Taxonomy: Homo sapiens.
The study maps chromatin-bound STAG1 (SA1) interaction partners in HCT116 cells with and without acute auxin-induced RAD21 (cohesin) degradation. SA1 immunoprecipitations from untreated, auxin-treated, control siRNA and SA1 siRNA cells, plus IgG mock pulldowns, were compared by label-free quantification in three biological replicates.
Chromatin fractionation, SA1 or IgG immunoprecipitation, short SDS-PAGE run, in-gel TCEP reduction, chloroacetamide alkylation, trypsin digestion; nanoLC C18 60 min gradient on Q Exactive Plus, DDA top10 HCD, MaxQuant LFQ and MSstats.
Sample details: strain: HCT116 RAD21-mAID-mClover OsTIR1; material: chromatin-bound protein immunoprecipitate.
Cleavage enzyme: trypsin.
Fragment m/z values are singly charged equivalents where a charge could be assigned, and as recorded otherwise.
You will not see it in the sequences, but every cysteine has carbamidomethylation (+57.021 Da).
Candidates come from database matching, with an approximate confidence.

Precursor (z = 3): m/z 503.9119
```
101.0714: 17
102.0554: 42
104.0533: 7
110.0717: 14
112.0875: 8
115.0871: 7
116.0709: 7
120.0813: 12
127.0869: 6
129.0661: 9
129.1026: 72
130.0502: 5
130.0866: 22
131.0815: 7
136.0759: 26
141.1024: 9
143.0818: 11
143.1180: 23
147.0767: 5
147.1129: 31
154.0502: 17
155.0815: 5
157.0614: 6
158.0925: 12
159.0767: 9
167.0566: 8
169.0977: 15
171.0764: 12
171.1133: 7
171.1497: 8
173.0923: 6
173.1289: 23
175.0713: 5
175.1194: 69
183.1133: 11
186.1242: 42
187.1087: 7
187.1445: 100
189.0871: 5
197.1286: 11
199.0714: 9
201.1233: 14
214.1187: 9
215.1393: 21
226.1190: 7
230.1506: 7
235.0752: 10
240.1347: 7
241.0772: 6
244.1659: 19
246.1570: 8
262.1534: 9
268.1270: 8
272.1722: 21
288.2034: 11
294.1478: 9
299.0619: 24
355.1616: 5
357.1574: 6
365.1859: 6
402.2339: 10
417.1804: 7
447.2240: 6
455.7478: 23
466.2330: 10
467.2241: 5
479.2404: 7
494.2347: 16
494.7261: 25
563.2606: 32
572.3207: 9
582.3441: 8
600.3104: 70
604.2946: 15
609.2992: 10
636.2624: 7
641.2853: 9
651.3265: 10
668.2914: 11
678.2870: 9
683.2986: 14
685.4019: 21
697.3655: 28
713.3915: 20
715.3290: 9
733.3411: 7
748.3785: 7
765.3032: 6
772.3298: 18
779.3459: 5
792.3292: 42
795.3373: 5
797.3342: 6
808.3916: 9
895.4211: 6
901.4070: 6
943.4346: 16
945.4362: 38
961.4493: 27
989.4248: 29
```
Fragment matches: 147.1129: y1 +K, 294.1478: y2 +M(+15.99), 365.1859: y3 +A, 466.2330: y4 +T, 668.2914: y6 +SD, 797.3342: y7 +E, 600.3104: b6, 713.3915: b7 +L, 129.1026: y1-H2O, 130.0866: y1-NH3, 230.1506: y2-CH4SO, 402.2339: y4-CH4SO, 604.2946: y6-CH4SO, 733.3411: y7-CH4SO, 127.0869: b2-NH3^2, 685.4019: a7, 102.0554: immonium E, 104.0533: immonium M, 112.0875: immonium R-NH3
Likeliest peptide: LRSDAGLESDTAM(+15.99)K
Certainty: strong
Modified residues: oxidation on M13 | Formula: C60H104N18O25S | Source protein: Nucleolar RNA helicase 2 (DDX21, Q9NR30) | Position in protein: 5-18 | Protein's organism: Homo sapiens | Measured neutral mass: 1508.714 Da